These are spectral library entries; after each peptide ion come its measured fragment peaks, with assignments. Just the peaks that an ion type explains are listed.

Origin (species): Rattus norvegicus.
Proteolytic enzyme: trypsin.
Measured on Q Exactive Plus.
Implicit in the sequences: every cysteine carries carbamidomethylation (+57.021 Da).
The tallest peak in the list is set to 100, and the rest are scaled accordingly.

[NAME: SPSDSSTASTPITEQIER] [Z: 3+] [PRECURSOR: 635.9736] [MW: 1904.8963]
# mz	Int. [%]	Ion
157.097	14.45	a2+
175.119	31.20	y1+
183.149	70.36	int PI-CO
185.092	19.69	b2+
211.144	15.60	int PI
294.181	4.10	int TPI-H2O
300.119	12.98	int PSD
304.162	13.46	y2+
312.190	12.77	int TPI
359.154	5.72	a4+
369.143	4.31	b4-H2O+
387.151	8.22	b4+
417.248	7.79	y3+
474.181	5.90	b5+
484.263	7.69	y8-H2O++
493.268	16.17	y8++
527.299	4.52	y4-H2O+
528.282	5.50	y4-NH3+
545.306	36.55	y4+
674.349	27.15	y5+
715.290	5.26	b8-H2O+
733.304	5.00	b8+
775.395	100.00	y6+
888.482	18.77	y7+
985.529	54.83	y8+
ID confidence: 99%

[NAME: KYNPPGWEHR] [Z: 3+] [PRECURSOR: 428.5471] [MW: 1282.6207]
# mz	Int. [%]	Ion
110.072	37.74	Imm-H
136.076	59.79	Imm-Y
156.592	10.41	y2++
159.091	80.96	Imm-W
175.119	91.33	y1+
252.135	12.65	b4++
312.178	100.00	y2+
389.181	20.68	b3-NH3+
391.191	44.10	y6++
406.206	17.98	b3+
439.717	64.21	y7++
627.296	13.05	y4+
684.318	38.68	y5+
781.374	63.27	y6+
ID confidence: 99%

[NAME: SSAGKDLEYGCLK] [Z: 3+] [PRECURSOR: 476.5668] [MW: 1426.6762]
# mz	Int. [%]	Ion
102.055	35.08	Imm-E
129.103	100.00	y1-H2O+
130.087	4.92	y1-NH3+
133.043	5.67	Imm-C(cam)
136.076	47.41	Imm-Y
147.077	34.96	a2+
147.113	15.17	y1+
157.061	15.52	b2-H2O+
175.072	18.46	b2+
372.187	6.18	int AGKD
381.122	5.96	int YGC
420.228	5.18	y3+
640.314	31.86	y5+
882.435	6.20	y7+
ID confidence: 99%

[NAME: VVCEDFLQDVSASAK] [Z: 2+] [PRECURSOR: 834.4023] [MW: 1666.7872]
# mz	Int. [%]	Ion
129.102	24.05	y1-H2O+
130.087	18.92	y1-NH3+
133.043	84.72	Imm-C(cam)
171.149	88.38	a2+
290.080	76.07	int CE
305.183	27.95	y3+
359.173	17.38	b3+
405.108	100.00	int CED
463.253	85.11	y5+
677.351	35.25	y7+
788.369	23.13	y8-NH3+
805.402	31.88	y8+
918.488	83.06	y9+
1065.548	23.43	y10+
1180.579	25.44	y11+
ID confidence: 99%